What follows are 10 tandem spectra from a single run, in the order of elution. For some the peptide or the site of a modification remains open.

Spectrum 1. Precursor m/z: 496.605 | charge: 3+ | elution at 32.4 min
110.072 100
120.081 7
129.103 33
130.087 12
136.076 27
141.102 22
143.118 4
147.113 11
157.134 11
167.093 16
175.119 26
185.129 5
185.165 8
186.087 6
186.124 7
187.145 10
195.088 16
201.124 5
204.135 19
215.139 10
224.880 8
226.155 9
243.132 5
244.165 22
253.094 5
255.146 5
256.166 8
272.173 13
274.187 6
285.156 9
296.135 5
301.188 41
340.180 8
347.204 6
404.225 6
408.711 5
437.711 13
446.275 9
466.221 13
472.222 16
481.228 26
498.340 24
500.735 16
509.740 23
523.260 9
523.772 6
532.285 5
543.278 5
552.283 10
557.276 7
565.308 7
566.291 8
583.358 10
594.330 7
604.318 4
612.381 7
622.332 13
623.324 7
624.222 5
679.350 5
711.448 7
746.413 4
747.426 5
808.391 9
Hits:
* HGTLNVH[Carbamidomethyl]DSLLPK, 70%
Fragment ions:
110.072 100 immonium H
120.081 7 none
129.103 33 y1-H2O
130.087 12 y1-NH3
136.076 27 none
141.102 22 none
143.118 4 none
147.113 11 y1
157.134 11 none
167.093 16 a2
175.119 26 none
185.129 5 none
185.165 8 none
186.087 6 none
186.124 7 none
187.145 10 none
195.088 16 b2
201.124 5 none
204.135 19 none
215.139 10 none
224.880 8 none
226.155 9 y2-H2O
243.132 5 none
244.165 22 y2
253.094 5 none
255.146 5 none
256.166 8 none
272.173 13 none
274.187 6 none
285.156 9 none
296.135 5 b3
301.188 41 none
340.180 8 none
347.204 6 none
404.225 6 none
408.711 5 b7++
437.711 13 none
446.275 9 none
466.221 13 b8++
472.222 16 none
481.228 26 none
498.340 24 none
500.735 16 b9-H2O++
509.740 23 b9++
523.260 9 b5
523.772 6 none
532.285 5 none
543.278 5 none
552.283 10 none
557.276 7 b10-H2O++
565.308 7 none
566.291 8 b10++
583.358 10 none
594.330 7 none
604.318 4 b6-H2O
612.381 7 none
622.332 13 b6
623.324 7 none
624.222 5 none
679.350 5 none
711.448 7 none
746.413 4 none
747.426 5 none
808.391 9 none

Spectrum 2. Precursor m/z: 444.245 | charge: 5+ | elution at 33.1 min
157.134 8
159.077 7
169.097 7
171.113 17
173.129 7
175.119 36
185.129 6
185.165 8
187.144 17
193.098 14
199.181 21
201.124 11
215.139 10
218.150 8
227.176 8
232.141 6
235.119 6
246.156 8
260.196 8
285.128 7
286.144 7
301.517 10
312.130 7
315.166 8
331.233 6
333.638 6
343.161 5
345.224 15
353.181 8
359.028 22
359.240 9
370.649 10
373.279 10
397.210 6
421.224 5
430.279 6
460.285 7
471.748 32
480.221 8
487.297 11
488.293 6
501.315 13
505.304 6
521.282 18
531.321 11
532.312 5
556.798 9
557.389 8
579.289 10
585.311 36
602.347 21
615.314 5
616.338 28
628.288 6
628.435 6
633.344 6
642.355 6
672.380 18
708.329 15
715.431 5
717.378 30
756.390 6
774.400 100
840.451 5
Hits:
* LLSSHPAVEIGAVTAHSSAGRR isolated at M+1, 90%
Share of listed intensity explained: 23%
Fragment ions:
157.134 8 none
159.077 7 none
169.097 7 none
171.113 17 none
173.129 7 none
175.119 36 y1
185.129 6 none
185.165 8 none
187.144 17 none
193.098 14 none
199.181 21 a2
201.124 11 none
215.139 10 none
218.150 8 none
227.176 8 b2
232.141 6 none
235.119 6 none
246.156 8 none
260.196 8 none
285.128 7 none
286.144 7 none
301.517 10 none
312.130 7 SSH internal
315.166 8 none
331.233 6 none
333.638 6 none
343.161 5 none
345.224 15 none
353.181 8 none
359.028 22 none
359.240 9 none
370.649 10 none
373.279 10 none
397.210 6 PAVE internal
421.224 5 y8++
430.279 6 none
460.285 7 none
471.748 32 y9++
480.221 8 none
487.297 11 none
488.293 6 none
501.315 13 none
505.304 6 none
521.282 18 y10++
531.321 11 none
532.312 5 none
556.798 9 y11++
557.389 8 none
579.289 10 none
585.311 36 y12++
602.347 21 none
615.314 5 none
616.338 28 none
628.288 6 none
628.435 6 none
633.344 6 y6
642.355 6 none
672.380 18 none
708.329 15 none
715.431 5 none
717.378 30 none
756.390 6 none
774.400 100 none
840.451 5 none

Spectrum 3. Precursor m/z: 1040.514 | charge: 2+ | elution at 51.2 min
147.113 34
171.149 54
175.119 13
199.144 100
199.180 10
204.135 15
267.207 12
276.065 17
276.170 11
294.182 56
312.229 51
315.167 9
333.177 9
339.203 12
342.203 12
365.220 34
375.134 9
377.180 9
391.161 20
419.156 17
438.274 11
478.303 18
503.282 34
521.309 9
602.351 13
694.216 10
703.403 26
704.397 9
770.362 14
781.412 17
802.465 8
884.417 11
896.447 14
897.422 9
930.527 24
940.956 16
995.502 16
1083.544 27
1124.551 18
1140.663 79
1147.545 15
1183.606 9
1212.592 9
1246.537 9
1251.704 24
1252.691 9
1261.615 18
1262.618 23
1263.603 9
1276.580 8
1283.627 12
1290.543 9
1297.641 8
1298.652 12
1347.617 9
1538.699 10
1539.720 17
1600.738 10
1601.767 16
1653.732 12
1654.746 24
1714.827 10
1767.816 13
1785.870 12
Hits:
* ESGYC[Carbamidomethyl]DVQPIGAVTVGLEGK isolated at M+1, 90%
Share of listed intensity explained: 28%
Fragment ions:
147.113 34 y1
171.149 54 none
175.119 13 none
199.144 100 none
199.180 10 none
204.135 15 y2
267.207 12 none
276.065 17 none
276.170 11 none
294.182 56 none
312.229 51 none
315.167 9 y3-H2O
333.177 9 y3
339.203 12 QPI internal
342.203 12 none
365.220 34 none
375.134 9 C[Carbamidomethyl]DV internal
377.180 9 none
391.161 20 none
419.156 17 b4-H2O
438.274 11 VQPI internal
478.303 18 none
503.282 34 y5
521.309 9 none
602.351 13 y6
694.216 10 b6-H2O
703.403 26 y7
704.397 9 none
770.362 14 none
781.412 17 none
802.465 8 y8
884.417 11 none
896.447 14 none
897.422 9 none
930.527 24 y10
940.956 16 none
995.502 16 none
1083.544 27 none
1124.551 18 none
1140.663 79 y12
1147.545 15 none
1183.606 9 none
1212.592 9 none
1246.537 9 none
1251.704 24 y13-NH3
1252.691 9 none
1261.615 18 none
1262.618 23 none
1263.603 9 none
1276.580 8 none
1283.627 12 none
1290.543 9 none
1297.641 8 none
1298.652 12 none
1347.617 9 none
1538.699 10 none
1539.720 17 none
1600.738 10 none
1601.767 16 none
1653.732 12 none
1654.746 24 none
1714.827 10 none
1767.816 13 none
1785.870 12 none

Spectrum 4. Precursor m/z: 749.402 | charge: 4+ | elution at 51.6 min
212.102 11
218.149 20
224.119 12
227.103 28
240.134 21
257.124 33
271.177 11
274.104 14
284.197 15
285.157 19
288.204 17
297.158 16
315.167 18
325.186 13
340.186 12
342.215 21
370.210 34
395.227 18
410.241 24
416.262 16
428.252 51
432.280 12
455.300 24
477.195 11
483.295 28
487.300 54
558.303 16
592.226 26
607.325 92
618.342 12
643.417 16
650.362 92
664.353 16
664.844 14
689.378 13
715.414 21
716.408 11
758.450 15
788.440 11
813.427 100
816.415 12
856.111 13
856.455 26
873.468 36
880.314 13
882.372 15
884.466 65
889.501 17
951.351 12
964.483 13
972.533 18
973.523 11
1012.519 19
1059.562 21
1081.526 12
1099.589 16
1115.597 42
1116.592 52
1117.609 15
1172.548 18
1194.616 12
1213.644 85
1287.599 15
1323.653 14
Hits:
* DAKLPELFTEHGAVIEKPETVAADTIAK isolated at M+1, 90%
Share of listed intensity explained: 21%
Fragment ions:
212.102 11 none
218.149 20 y2
224.119 12 none
227.103 28 none
240.134 21 none
257.124 33 none
271.177 11 none
274.104 14 none
284.197 15 none
285.157 19 none
288.204 17 none
297.158 16 b3-H2O
315.167 18 b3
325.186 13 none
340.186 12 none
342.215 21 none
370.210 34 none
395.227 18 none
410.241 24 b4-H2O
416.262 16 none
428.252 51 b4
432.280 12 y4
455.300 24 none
477.195 11 none
483.295 28 none
487.300 54 none
558.303 16 y11++
592.226 26 none
607.325 92 none
618.342 12 y6
643.417 16 none
650.362 92 none
664.353 16 none
664.844 14 none
689.378 13 y7
715.414 21 none
716.408 11 none
758.450 15 none
788.440 11 y8
813.427 100 none
816.415 12 none
856.111 13 y24+++
856.455 26 none
873.468 36 none
880.314 13 none
882.372 15 none
884.466 65 none
889.501 17 y9
951.351 12 none
964.483 13 none
972.533 18 none
973.523 11 none
1012.519 19 none
1059.562 21 none
1081.526 12 none
1099.589 16 none
1115.597 42 y11
1116.592 52 y11 isotope
1117.609 15 none
1172.548 18 none
1194.616 12 none
1213.644 85 none
1287.599 15 none
1323.653 14 b25-NH3++

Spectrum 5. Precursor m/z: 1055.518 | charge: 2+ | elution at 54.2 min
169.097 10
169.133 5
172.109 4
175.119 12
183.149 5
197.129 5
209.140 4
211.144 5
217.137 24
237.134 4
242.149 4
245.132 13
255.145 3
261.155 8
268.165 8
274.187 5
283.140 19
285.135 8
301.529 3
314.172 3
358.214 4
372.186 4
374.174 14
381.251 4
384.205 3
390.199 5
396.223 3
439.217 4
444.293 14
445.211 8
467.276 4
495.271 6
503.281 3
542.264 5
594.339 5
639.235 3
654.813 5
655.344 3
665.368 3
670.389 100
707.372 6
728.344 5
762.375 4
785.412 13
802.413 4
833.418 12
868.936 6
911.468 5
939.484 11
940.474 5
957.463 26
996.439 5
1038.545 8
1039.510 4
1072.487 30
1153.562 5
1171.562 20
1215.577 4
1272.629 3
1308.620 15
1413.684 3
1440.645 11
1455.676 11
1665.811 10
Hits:
* MIEAPIFHVN[Deamidated]GDDPEAVVR, 99%
Share of listed intensity explained: 78%
Fragment ions:
169.097 10 AP internal
169.133 5 none
172.109 4 none
175.119 12 y1
183.149 5 PI-CO internal
197.129 5 none
209.140 4 HV-CO internal
211.144 5 PI internal
217.137 24 a2
237.134 4 HV internal
242.149 4 none
245.132 13 b2
255.145 3 none
261.155 8 none
268.165 8 none
274.187 5 y2
283.140 19 none
285.135 8 FH internal
301.529 3 none
314.172 3 IEA internal
358.214 4 PIF internal
372.186 4 none
374.174 14 b3
381.251 4 none
384.205 3 FHV internal
390.199 5 none
396.223 3 none
439.217 4 none
444.293 14 y4
445.211 8 b4
467.276 4 none
495.271 6 PIFH internal
503.281 3 none
542.264 5 b5
594.339 5 PIFHV internal
639.235 3 none
654.813 5 y12++
655.344 3 b6
665.368 3 none
670.389 100 y6
707.372 6 none
728.344 5 y13++
762.375 4 none
785.412 13 y7
802.413 4 b7
833.418 12 y15++
868.936 6 y16++
911.468 5 none
939.484 11 b8
940.474 5 none
957.463 26 y9
996.439 5 none
1038.545 8 b9
1039.510 4 none
1072.487 30 y10
1153.562 5 b10
1171.562 20 y11
1215.577 4 none
1272.629 3 none
1308.620 15 y12
1413.684 3 none
1440.645 11 b13
1455.676 11 y13
1665.811 10 y15

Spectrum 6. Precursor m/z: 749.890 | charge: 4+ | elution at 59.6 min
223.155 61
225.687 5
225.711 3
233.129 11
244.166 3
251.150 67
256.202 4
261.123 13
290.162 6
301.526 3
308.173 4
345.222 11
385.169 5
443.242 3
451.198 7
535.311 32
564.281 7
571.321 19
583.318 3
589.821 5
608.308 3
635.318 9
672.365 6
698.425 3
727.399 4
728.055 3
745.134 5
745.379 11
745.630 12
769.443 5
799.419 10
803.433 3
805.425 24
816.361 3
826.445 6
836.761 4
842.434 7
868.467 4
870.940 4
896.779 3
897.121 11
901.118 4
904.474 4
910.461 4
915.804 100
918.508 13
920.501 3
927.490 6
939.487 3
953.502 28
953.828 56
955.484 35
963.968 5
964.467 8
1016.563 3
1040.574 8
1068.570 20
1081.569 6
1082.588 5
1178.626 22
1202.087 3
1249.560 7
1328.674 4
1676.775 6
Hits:
* HLGYESEAVRIEDAVAADLAGRTPEAVR isolated at M+1, 90%
Share of listed intensity explained: 65%
Fragment ions:
223.155 61 a2
225.687 5 none
225.711 3 none
233.129 11 none
244.166 3 none
251.150 67 b2
256.202 4 none
261.123 13 none
290.162 6 b3-H2O
301.526 3 none
308.173 4 b3
345.222 11 y3
385.169 5 none
443.242 3 y8++
451.198 7 none
535.311 32 y10++
564.281 7 none
571.321 19 y5
583.318 3 none
589.821 5 none
608.308 3 none
635.318 9 none
672.365 6 y6
698.425 3 none
727.399 4 y21+++
728.055 3 none
745.134 5 precursor-H2O++++
745.379 11 precursor-NH3++++
745.630 12 precursor-NH3++++ isotope
769.443 5 none
799.419 10 y23+++
803.433 3 none
805.425 24 none
816.361 3 b7
826.445 6 none
836.761 4 none
842.434 7 y24+++
868.467 4 y8-NH3
870.940 4 b16++
896.779 3 y25+++
897.121 11 y25+++ isotope
901.118 4 none
904.474 4 none
910.461 4 none
915.804 100 y26+++
918.508 13 none
920.501 3 none
927.490 6 y18++
939.487 3 y9-NH3
953.502 28 y27+++
953.828 56 y27+++ isotope
955.484 35 none
963.968 5 b18++
964.467 8 b18++ isotope
1016.563 3 none
1040.574 8 none
1068.570 20 none
1081.569 6 y21-H2O++
1082.588 5 none
1178.626 22 none
1202.087 3 none
1249.560 7 none
1328.674 4 none
1676.775 6 none

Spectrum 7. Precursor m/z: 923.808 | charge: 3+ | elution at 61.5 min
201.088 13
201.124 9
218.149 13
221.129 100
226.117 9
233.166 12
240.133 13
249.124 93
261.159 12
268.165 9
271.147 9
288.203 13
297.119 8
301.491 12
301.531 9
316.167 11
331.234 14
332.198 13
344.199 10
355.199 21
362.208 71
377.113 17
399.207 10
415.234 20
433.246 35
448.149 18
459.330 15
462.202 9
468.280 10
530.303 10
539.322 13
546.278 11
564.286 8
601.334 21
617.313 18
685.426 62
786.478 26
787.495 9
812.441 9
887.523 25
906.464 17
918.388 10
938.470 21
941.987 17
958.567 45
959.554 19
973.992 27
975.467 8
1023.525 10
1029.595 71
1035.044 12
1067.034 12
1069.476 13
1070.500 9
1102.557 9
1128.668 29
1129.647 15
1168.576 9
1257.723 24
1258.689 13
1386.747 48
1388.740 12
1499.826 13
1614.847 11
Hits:
* TFLAMASVAGGM[Oxidation]DIEEVAATTPEKLAK isolated at M+2, 99%
Share of listed intensity explained: 76%
Fragment ions:
201.088 13 none
201.124 9 y2-NH3
218.149 13 y2
221.129 100 a2
226.117 9 none
233.166 12 FL-CO internal
240.133 13 none
249.124 93 b2
261.159 12 FL internal
268.165 9 none
271.147 9 none
288.203 13 none
297.119 8 none
301.491 12 none
301.531 9 none
316.167 11 LAM internal
331.234 14 y3
332.198 13 FLA internal
344.199 10 b3-H2O
355.199 21 PEK internal
362.208 71 b3
377.113 17 GGM[Oxidation]D internal
399.207 10 none
415.234 20 b4-H2O
433.246 35 b4
448.149 18 none
459.330 15 y4
462.202 9 none
468.280 10 PEKL internal
530.303 10 none
539.322 13 PEKLA internal
546.278 11 b5-H2O
564.286 8 b5
601.334 21 none
617.313 18 b6-H2O
685.426 62 y6
786.478 26 y7
787.495 9 none
812.441 9 none
887.523 25 y8
906.464 17 none
918.388 10 none
938.470 21 y18++
941.987 17 y19-CH4SO++
958.567 45 y9
959.554 19 none
973.992 27 y19++
975.467 8 none
1023.525 10 y20++
1029.595 71 y10
1035.044 12 y21-CH4SO++
1067.034 12 y21++
1069.476 13 none
1070.500 9 none
1102.557 9 y22++
1128.668 29 y11
1129.647 15 none
1168.576 9 none
1257.723 24 y12
1258.689 13 none
1386.747 48 y13
1388.740 12 none
1499.826 13 y14
1614.847 11 y15

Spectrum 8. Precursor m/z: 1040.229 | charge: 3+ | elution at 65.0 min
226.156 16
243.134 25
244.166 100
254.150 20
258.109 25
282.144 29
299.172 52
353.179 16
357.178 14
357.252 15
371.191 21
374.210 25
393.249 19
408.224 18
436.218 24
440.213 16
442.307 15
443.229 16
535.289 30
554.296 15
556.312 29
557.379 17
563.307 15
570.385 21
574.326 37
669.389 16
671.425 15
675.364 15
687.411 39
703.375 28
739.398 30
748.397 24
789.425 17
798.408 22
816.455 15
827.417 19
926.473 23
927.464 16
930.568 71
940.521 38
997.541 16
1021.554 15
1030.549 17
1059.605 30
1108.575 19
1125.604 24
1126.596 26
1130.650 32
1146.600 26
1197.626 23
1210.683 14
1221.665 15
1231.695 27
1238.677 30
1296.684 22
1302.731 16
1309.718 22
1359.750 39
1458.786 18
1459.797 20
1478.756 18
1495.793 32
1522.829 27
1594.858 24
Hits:
* QAVASLVDRGQIAGEVYGATAEPLYSLIPK isolated at M+2, 98%
Share of listed intensity explained: 65%
Fragment ions:
226.156 16 y2-H2O
243.134 25 none
244.166 100 y2
254.150 20 none
258.109 25 AGE internal
282.144 29 b3-NH3
299.172 52 b3
353.179 16 b4-NH3
357.178 14 AGEV internal
357.252 15 y3
371.191 21 IAGE internal
374.210 25 PLY internal
393.249 19 none
408.224 18 none
436.218 24 none
440.213 16 b5-NH3
442.307 15 none
443.229 16 none
535.289 30 none
554.296 15 b11-H2O++
556.312 29 none
557.379 17 none
563.307 15 b11++
570.385 21 none
574.326 37 PLYSL internal
669.389 16 b7
671.425 15 none
675.364 15 b14-NH3++
687.411 39 PLYSLI internal
703.375 28 none
739.398 30 b15-H2O++
748.397 24 b15++
789.425 17 b16-NH3++
798.408 22 none
816.455 15 none
827.417 19 none
926.473 23 none
927.464 16 none
930.568 71 y8
940.521 38 b9
997.541 16 b10
1021.554 15 none
1030.549 17 none
1059.605 30 y9
1108.575 19 b11-NH3
1125.604 24 b11
1126.596 26 none
1130.650 32 y10
1146.600 26 none
1197.626 23 none
1210.683 14 none
1221.665 15 b12-NH3
1231.695 27 y11
1238.677 30 b12
1296.684 22 none
1302.731 16 y12
1309.718 22 b13
1359.750 39 y13
1458.786 18 none
1459.797 20 none
1478.756 18 b15-NH3
1495.793 32 b15
1522.829 27 y14
1594.858 24 b16

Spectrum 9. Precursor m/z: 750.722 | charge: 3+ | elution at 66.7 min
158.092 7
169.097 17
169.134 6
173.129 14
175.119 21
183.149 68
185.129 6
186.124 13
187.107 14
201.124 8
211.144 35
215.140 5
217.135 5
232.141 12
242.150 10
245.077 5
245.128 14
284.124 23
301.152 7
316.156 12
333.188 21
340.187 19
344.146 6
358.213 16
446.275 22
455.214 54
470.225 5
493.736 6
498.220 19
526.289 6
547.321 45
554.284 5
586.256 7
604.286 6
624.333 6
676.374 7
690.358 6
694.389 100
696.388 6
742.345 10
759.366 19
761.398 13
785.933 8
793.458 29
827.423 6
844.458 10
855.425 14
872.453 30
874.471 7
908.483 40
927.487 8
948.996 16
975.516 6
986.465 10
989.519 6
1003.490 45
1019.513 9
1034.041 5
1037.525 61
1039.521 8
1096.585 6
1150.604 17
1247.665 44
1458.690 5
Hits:
* [Carbamidomethyl]-DVDKPFLMPIEDVFTITGR, 55%
* DVDK[Carbamidomethyl]PFLMPIEDVFTITGR, 10%
The peaks do not settle the modification site.
Fragment ions for the first candidate:
158.092 7 y1-NH3
169.097 17 none
169.134 6 none
173.129 14 none
175.119 21 y1
183.149 68 PI-CO internal
185.129 6 none
186.124 13 none
187.107 14 none
201.124 8 none
211.144 35 PI internal
215.140 5 TI internal
217.135 5 PF-CO internal
232.141 12 y2
242.150 10 none
245.077 5 ED internal
245.128 14 PF internal
284.124 23 none
301.152 7 none
316.156 12 none
333.188 21 y3
340.187 19 PIE internal
344.146 6 EDV internal
358.213 16 PFL internal
446.275 22 y4
455.214 54 PIED internal
470.225 5 none
493.736 6 b8-NH3++
498.220 19 b4-NH3
526.289 6 none
547.321 45 y5
554.284 5 PIEDV internal
586.256 7 none
604.286 6 none
624.333 6 y11++
676.374 7 y6-H2O
690.358 6 none
694.389 100 y6
696.388 6 none
742.345 10 b6-NH3
759.366 19 b6
761.398 13 none
785.933 8 none
793.458 29 y7
827.423 6 none
844.458 10 a7
855.425 14 b7-NH3
872.453 30 b7
874.471 7 none
908.483 40 y8
927.487 8 none
948.996 16 none
975.516 6 none
986.465 10 b8-NH3
989.519 6 none
1003.490 45 b8
1019.513 9 y9-H2O
1034.041 5 none
1037.525 61 y9
1039.521 8 none
1096.585 6 none
1150.604 17 y10
1247.665 44 y11
1458.690 5 none

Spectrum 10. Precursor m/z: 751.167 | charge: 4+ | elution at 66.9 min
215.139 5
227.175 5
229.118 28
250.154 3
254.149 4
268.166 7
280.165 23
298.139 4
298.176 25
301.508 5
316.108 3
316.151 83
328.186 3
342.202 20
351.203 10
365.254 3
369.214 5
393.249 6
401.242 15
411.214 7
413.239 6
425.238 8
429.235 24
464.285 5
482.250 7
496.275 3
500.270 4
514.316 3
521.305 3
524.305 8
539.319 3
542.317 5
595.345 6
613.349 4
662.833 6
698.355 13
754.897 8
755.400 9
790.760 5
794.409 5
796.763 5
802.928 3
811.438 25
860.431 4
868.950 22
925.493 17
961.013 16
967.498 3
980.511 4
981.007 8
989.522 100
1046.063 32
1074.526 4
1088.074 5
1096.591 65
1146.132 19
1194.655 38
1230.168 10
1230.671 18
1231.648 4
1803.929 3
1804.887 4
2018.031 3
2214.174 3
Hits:
* TVDLIAPVTIGALDLIASGRTEFTKQDR isolated at M+1, 99%
Share of listed intensity explained: 87%
Fragment ions:
215.139 5 TI internal
227.175 5 LI internal
229.118 28 DL internal
250.154 3 none
254.149 4 none
268.166 7 APV internal
280.165 23 PVT-H2O internal
298.139 4 b3-H2O
298.176 25 PVT internal
301.508 5 none
316.108 3 none
316.151 83 b3
328.186 3 VDL internal
342.202 20 DLI internal
351.203 10 none
365.254 3 none
369.214 5 APVT internal
393.249 6 none
401.242 15 a4
411.214 7 none
413.239 6 DLIA internal
425.238 8 none
429.235 24 b4
464.285 5 none
482.250 7 none
496.275 3 none
500.270 4 none
514.316 3 none
521.305 3 none
524.305 8 b5-H2O
539.319 3 PVTIGA internal
542.317 5 b5
595.345 6 b6-H2O
613.349 4 b6
662.833 6 y11++
698.355 13 y12++
754.897 8 y13++
755.400 9 y13++ isotope
790.760 5 none
794.409 5 y6
796.763 5 y22+++
802.928 3 y14-NH3++
811.438 25 y14++
860.431 4 y15-NH3++
868.950 22 y15++
925.493 17 y16++
961.013 16 y17++
967.498 3 none
980.511 4 y18-H2O++
981.007 8 y18-NH3++
989.522 100 y18++
1046.063 32 y19++
1074.526 4 none
1088.074 5 y20-NH3++
1096.591 65 y20++
1146.132 19 y21++
1194.655 38 y22++
1230.168 10 y23++
1230.671 18 y23++ isotope
1231.648 4 none
1803.929 3 none
1804.887 4 none
2018.031 3 none
2214.174 3 none

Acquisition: Species of origin: Streptomyces peucetius subsp. caesius. The proteins had been digested by trypsin. How were the spectra acquired? On Q Exactive HF, using HCD.